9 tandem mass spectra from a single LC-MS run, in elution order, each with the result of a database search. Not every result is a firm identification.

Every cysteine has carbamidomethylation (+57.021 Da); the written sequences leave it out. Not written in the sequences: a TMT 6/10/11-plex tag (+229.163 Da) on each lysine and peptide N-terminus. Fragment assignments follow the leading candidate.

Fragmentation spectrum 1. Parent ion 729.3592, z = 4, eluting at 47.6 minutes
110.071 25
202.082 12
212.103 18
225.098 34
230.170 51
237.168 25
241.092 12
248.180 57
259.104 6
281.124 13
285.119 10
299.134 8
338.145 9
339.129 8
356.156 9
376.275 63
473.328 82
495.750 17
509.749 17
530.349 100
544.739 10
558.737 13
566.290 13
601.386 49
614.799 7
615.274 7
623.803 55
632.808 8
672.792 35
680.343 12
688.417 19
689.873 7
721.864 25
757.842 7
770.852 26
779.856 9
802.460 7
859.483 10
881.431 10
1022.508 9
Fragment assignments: 530.349 y3 | 473.328 y2 | 376.275 y1 | 623.803 b10-H3PO4 2+ | 230.170 intact tag | 601.386 y4 | 672.792 b10 2+ | 770.852 b12-H2O 2+ | 110.071 immonium H | 237.168 y2 2+ | 688.417 y5 | 212.103 internal PN | 509.749 b8-H3PO4 2+ | 281.124 internal PNS-H2O | 558.737 b8 2+ | 566.290 b9-H3PO4 2+ | 241.092 internal NSG-H2O | 202.082 internal NS | 680.343 b11-H3PO4 2+ | 859.483 y7 | 881.431 b7-H3PO4 | 779.856 b12 2+ | 356.156 internal PNSG | 299.134 internal PNS | 802.460 y6 | 615.274 b9 2+ | 259.104 internal NSG
Top hit: S[Phospho]HTSEGAHLDITPNSGAAGNSAGPK
How sure: long shot, 35%
Could also be: SHT[Phospho]SEGAHLDITPNSGAAGNSAGPK, long shot, 30%; SHTS[Phospho]EGAHLDITPNSGAAGNSAGPK, long shot, 30%
The peaks do not settle the modification site.

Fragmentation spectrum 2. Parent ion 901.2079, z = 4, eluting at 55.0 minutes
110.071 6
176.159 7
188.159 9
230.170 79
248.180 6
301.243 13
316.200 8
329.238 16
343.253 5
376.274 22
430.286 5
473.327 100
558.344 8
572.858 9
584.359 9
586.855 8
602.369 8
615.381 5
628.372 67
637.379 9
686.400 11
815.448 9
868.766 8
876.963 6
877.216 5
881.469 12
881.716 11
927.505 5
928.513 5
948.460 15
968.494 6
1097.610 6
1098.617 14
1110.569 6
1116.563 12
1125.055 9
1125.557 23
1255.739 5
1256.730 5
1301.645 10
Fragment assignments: 473.327 y2 | 230.170 intact tag | 628.372 b7-H3PO4 2+ | 1125.557 y19 2+ isotope | 376.274 y1 | 329.238 b1 | 948.460 y6 | 301.243 a1 | 686.400 b4 | 1125.055 y19 2+ | 584.359 y3-H2O | 815.448 b5 | 602.369 y3 | 586.855 b6 2+ | 558.344 b3 | 430.286 b2 | 1255.739 b7-H3PO4
Top hit: VTQQEKT[Phospho]PPPRPSPLEAGSDGCEEPK
How sure: likely, 80%
Could also be: VTQQEKTPPPRPS[Phospho]PLEAGSDGCEEPK, long shot, 10%
The peaks do not settle the modification site.

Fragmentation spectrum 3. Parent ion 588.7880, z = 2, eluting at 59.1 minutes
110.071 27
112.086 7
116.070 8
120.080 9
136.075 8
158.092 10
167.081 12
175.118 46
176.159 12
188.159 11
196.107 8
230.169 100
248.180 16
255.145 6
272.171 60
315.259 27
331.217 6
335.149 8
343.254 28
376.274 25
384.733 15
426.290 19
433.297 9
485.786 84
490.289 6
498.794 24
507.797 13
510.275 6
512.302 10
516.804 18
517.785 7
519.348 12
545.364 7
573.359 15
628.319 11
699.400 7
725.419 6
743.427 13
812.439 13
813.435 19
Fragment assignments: 230.169 intact tag | 272.171 y2 | 175.118 y1 | 343.254 b1 | 315.259 a1 | 426.290 b2-CH4SO | 573.359 b3-CH4SO | 158.092 y1-NH3 | 120.080 immonium F | 112.086 immonium R-NH3 | 490.289 b2 | 255.145 y2-NH3
Top hit: LM[Oxidation]FTS[Phospho]PR
How sure: very likely, 95%
Could also be: LM[Oxidation]FT[Phospho]SPR, long shot, 5%
The peaks do not settle the modification site.
Modifications: oxidation on M2 and phosphorylation on S5 | Chemical formula: C46[13C]4H83N11[15N]O16PS | Stretches of unproven order: F3-S5

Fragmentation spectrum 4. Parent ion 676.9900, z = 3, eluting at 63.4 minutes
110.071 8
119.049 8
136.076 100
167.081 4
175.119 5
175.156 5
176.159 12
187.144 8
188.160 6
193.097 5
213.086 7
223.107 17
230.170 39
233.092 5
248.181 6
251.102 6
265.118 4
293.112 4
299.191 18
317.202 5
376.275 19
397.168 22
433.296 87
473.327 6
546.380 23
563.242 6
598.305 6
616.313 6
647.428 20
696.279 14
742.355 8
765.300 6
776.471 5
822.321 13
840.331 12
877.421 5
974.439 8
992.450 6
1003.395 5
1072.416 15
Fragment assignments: 136.076 immonium Y | 433.296 y2 | 230.170 intact tag | 546.380 y3 | 397.168 b1 | 647.428 y4 | 376.275 y1 | 223.107 internal YS-CO | 1072.416 b8-H2O | 696.279 b4 | 822.321 b6-H2O | 840.331 b6 | 742.355 b6-H3PO4 | 598.305 b4-H3PO4 | 251.102 internal YS | 563.242 b3-H2O | 765.300 b5-H2O | 992.450 b8-H3PO4 | 1003.395 b7 | 776.471 y5 | 233.092 internal YS-H2O | 293.112 internal YE | 265.118 internal YE-CO
Top hit: S[Phospho]PSDSGYSYETIGK
How sure: very likely, 95%
Modifications: phosphorylation on S1 | Chemical formula: C80[13C]8H136N17[15N]2O33P | Stretches of unproven order: P2-D4, S5-G6, S8-Y9

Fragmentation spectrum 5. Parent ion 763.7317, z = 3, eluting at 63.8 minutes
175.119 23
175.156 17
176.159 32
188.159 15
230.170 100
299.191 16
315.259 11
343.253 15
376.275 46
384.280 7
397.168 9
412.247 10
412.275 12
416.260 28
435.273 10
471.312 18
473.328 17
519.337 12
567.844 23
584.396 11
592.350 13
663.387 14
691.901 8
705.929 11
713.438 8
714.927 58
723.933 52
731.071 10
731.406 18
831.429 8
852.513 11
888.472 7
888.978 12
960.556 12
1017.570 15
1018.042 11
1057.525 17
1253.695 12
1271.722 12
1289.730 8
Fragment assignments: 230.170 intact tag | 416.260 y3 | 567.844 b8-H3PO4 2+ | 175.119 y1 | 471.312 b2 | 731.406 precursor-H3PO4 3+ isotope | 1057.525 y9 | 343.253 b1 | 888.978 b14-H3PO4 2+ isotope | 852.513 b5-NH3 | 315.259 a1 | 584.396 b3 | 435.273 b5 2+ | 731.071 precursor-H3PO4 3+ | 713.438 b4 | 831.429 y7 | 888.472 b14-H3PO4 2+
Top hit: LQLERPVS[Phospho]PETQADLQR
How sure: near certain, 99%
Modifications: phosphorylation on S8 | Chemical formula: C92[13C]4H163N27[15N]O34P | Stretches of unproven order: P6-S8, P9-E10, T11-D14, L15-Q16

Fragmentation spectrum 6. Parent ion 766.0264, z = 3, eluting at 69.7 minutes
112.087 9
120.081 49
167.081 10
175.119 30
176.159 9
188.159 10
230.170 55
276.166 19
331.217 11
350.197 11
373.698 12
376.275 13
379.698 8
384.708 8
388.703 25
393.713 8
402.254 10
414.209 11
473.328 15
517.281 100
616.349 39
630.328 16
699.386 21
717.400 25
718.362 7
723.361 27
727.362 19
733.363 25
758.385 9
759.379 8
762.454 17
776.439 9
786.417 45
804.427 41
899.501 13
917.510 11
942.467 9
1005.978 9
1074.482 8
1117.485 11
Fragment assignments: 517.281 b3 | 230.170 intact tag | 120.081 immonium F | 786.417 b6-H2O | 804.427 b6 | 616.349 b4 | 175.119 y1 | 388.703 y7-H3PO4 2+ | 733.363 precursor-H3PO4 3+ | 717.400 b5 | 699.386 b5-H2O | 276.166 y2 | 899.501 b7-H2O | 917.510 b7 | 331.217 b1 | 402.254 b2 | 776.439 a6 | 112.087 immonium R-NH3
Top hit: TADVTSLFGGEDTSRSS[Phospho]TR
How sure: long shot, 35%
Could also be: TADVTSLFGGEDTS[Phospho]RSSTR, long shot, 25%; TADVTSLFGGEDT[Phospho]SRSSTR, long shot, 20%; TADVTSLFGGEDTSRS[Phospho]STR, long shot, 15%
The peaks do not settle the modification site.

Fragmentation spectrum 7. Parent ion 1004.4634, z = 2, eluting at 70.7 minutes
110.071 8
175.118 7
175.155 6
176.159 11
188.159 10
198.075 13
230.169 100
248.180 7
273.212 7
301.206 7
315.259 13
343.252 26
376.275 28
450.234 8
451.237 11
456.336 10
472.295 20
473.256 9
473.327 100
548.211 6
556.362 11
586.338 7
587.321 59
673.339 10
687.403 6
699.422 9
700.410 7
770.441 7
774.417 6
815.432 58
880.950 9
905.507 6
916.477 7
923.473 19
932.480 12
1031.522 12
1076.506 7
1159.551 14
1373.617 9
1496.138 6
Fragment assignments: 230.169 intact tag | 473.327 y2 | 587.321 b3 | 815.432 b5 | 376.275 y1 | 343.252 b1 | 472.295 b2 | 1159.551 b8-CH4SO | 315.259 a1 | 556.362 y3-H3PO4 | 916.477 b6 | 700.410 b4 | 1076.506 b7 | 687.403 y4-H3PO4
Top hit: LEDLDTCM[Oxidation]MT[Phospho]PK
How sure: very likely, 95%
Modifications: oxidation on M8 and phosphorylation on T10 | Chemical formula: C75[13C]8H141N16[15N]2O30PS3 | Stretches of unproven order: M8-T10

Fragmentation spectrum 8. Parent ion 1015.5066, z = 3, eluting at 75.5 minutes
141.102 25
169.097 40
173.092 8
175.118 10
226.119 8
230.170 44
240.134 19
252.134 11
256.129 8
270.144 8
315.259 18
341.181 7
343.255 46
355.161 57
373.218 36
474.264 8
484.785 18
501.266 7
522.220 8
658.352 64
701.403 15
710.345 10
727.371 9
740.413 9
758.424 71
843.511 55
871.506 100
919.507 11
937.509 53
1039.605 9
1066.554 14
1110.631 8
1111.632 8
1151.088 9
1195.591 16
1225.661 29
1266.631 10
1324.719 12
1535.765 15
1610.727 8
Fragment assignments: 871.506 b7 | 758.424 b6 | 658.352 y6 | 355.161 internal PAAD | 843.511 a7 | 937.509 y9-H3PO4 | 343.255 b1 | 230.170 intact tag | 169.097 internal PA | 373.218 y3 | 1225.661 b11 | 141.102 internal PA-CO | 240.134 internal PAA | 315.259 a1 | 1195.591 y11-H3PO4 | 1535.765 y15-H3PO4 | 701.403 b5 | 1066.554 y10-H3PO4 | 1324.719 b12 | 252.134 internal PAT-H2O | 1266.631 y12-H3PO4 | 175.118 y1 | 740.413 b6-H2O | 727.371 y7-H3PO4 | 1039.605 b9 | 1111.632 b10 isotope | 256.129 internal SPA | 173.092 internal AT | 474.264 y4 | 270.144 internal PAT | 1110.631 b10 | 341.181 internal PATA
Top hit: LPSSSGLPAADVSPATAEEPLS[Phospho]PSTPTR
How sure: near certain, 99%
Modifications: phosphorylation on S22 | Chemical formula: C125[13C]4H212N32[15N]O49P | Stretches of unproven order: P2-S5, P8-A9, S13-S22, P23-S24, P26-T27

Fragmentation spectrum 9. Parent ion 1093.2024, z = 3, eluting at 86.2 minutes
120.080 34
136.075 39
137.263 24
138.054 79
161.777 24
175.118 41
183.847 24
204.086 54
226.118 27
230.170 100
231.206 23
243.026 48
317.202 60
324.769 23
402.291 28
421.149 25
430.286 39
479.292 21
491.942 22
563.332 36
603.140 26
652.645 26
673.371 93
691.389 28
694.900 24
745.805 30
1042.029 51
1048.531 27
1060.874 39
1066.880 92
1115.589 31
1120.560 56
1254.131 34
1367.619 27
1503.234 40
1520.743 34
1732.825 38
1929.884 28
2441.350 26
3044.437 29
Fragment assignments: 230.170 intact tag | 673.371 b5-H3PO4 | 317.202 b1 | 1120.560 y9 | 1042.029 y18 2+ | 175.118 y1 | 1503.234 b26-H3PO4 2+ | 430.286 b2 | 1732.825 y15 | 563.332 y4 | 120.080 immonium F | 1254.131 y22 2+ | 402.291 a2
Top hit: SLSSS[Phospho]PQAQPPRPAELSDEEVAELFQR
How sure: likely, 70%
Could also be: SLSS[Phospho]SPQAQPPRPAELSDEEVAELFQR, long shot, 15%; SLS[Phospho]SSPQAQPPRPAELSDEEVAELFQR, long shot, 5%
The peaks do not settle the modification site.

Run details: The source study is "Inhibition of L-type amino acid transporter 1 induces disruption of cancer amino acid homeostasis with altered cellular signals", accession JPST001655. Material from Homo sapiens was analysed. Recorded for this sample: material: biliary tract cancer cells; strain: KKU-100; time: 30 min; extract: Fe(III)-IMAC phosphopeptide enrichment. Proteins were cut into peptides with trypsin. Analysis was carried out on Q Exactive.